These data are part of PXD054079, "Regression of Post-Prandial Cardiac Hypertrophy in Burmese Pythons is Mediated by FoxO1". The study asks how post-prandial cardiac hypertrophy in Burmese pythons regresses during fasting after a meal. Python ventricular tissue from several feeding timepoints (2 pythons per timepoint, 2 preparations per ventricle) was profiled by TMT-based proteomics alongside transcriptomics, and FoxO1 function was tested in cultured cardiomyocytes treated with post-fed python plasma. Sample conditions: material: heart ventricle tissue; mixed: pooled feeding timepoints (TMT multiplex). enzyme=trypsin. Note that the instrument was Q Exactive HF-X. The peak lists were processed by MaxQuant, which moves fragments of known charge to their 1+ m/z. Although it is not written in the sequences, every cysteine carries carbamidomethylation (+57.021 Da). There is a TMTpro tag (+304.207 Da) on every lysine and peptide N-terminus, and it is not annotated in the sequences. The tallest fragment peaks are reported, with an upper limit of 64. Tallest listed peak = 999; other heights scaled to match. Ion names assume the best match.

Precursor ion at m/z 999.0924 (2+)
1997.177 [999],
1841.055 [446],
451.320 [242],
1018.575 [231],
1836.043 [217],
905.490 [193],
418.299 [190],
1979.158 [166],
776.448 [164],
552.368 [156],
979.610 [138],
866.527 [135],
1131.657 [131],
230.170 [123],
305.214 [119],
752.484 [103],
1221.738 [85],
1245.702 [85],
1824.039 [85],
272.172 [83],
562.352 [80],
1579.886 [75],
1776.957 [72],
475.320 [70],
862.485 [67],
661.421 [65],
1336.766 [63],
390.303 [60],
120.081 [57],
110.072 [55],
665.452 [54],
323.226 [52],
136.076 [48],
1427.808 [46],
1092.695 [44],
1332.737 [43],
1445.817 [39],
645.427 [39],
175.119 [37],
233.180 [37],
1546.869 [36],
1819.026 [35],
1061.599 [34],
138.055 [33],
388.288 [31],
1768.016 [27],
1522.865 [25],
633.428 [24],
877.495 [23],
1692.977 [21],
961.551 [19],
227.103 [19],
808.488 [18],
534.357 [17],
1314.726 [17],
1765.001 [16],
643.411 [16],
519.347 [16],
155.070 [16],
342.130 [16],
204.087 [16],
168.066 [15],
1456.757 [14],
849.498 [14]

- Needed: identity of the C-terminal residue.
  That is lysine (K).

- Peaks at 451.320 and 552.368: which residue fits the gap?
  Gap: 101.048 | Match: threonine (T) | Residue mass: 101.048

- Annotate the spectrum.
    451.320 y1
  552.368 y2
  665.452 y3
  752.484 y4
  866.527 y5
  979.610 y6
  1092.695 y7
  1221.738 y8
  1336.766 y9
  1522.865 y11
  1579.886 y12
  418.299 b1
  475.320 b2
  562.352 b3
  661.421 b4
  776.448 b5
  905.490 b6
  1018.575 b7
  1131.657 b8
  1245.702 b9
  1332.737 b10
  1445.817 b11
  1546.869 b12
  849.498 y5-NH3
  643.411 b4-H2O
  1314.726 b10-H2O
  1427.808 b11-H2O
  390.303 a1
  534.357 a3
  633.428 a4
  877.495 a6
  1997.177 p
  305.214 cleaved tag

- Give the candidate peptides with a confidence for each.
  LGSVDEIINSLTK [99%]

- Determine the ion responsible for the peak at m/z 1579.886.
  m/z 1579.886 corresponds to y12, i.e. the last 12 residues (GSVDEIINSLTK), charge 1+.